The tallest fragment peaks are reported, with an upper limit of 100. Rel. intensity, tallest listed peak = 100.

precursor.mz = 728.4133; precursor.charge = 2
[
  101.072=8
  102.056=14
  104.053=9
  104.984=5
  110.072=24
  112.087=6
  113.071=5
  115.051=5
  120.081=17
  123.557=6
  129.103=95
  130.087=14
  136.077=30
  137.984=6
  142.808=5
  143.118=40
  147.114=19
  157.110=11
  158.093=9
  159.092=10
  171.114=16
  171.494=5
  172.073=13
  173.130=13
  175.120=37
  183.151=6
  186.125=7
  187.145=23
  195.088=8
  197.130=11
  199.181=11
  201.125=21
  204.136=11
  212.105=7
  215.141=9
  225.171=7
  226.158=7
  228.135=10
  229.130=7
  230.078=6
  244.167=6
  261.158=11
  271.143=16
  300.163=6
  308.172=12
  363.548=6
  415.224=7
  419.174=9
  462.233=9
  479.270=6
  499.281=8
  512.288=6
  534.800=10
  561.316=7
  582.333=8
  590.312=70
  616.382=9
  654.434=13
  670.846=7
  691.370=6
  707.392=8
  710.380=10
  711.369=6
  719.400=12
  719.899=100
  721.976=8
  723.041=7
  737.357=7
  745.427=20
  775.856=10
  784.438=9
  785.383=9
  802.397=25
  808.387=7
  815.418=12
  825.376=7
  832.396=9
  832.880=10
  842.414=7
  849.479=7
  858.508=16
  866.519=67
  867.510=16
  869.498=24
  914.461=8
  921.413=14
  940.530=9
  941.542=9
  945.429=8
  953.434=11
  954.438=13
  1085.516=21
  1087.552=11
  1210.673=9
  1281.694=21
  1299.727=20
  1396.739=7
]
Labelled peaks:
175.120 y1+ +R
590.312 y6+
802.397 y8+ +PD
1087.552 y11+ +VSV
1299.727 y13+ +LV
654.434 b6+
866.519 b8+ +PD
499.281 b9++ +M
534.800 b10++ +A
1210.673 b12+ +AA
1281.694 b13+ +A
157.110 y1-H2O+
158.093 y1-NH3+
229.130 y2-NH3+
300.163 y3-NH3+
849.479 b8-NH3+
561.316 b11-H2O++
719.400 p-H2O++
719.899 p-NH3++
104.053 immonium M
112.087 immonium R-NH3
Peptide call: RLVVSVPDMAAAAR
Estimated probability: 99%
Theoretical neutral mass: 1454.8028 Da
Explained intensity: 34%
From protein: Glycine--tRNA ligase beta subunit (glyS, A0A4P6HJZ1)
Location: 51-64
Neutral mass: 1454.812 Da
Order taken from the database: L2-V3, V4-V6, P7-D8

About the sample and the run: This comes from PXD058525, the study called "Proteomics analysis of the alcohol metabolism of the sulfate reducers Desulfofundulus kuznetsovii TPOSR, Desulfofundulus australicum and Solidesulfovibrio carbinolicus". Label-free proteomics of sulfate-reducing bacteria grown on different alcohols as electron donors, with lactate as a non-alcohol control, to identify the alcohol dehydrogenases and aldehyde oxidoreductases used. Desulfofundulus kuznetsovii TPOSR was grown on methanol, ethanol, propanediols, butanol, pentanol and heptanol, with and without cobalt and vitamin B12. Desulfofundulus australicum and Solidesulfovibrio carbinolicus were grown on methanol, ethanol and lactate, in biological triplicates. Sample details: material: cells; genotype: wild type; treatment: electron donor: methanol; dose: 20 mM; medium: sulfate basal medium with cobalt and vitamin B12; time: mid-exponential phase. The protein sample was treated with trypsin for digestion. Instrument and fragmentation method: Orbitrap Exploris 480, HCD.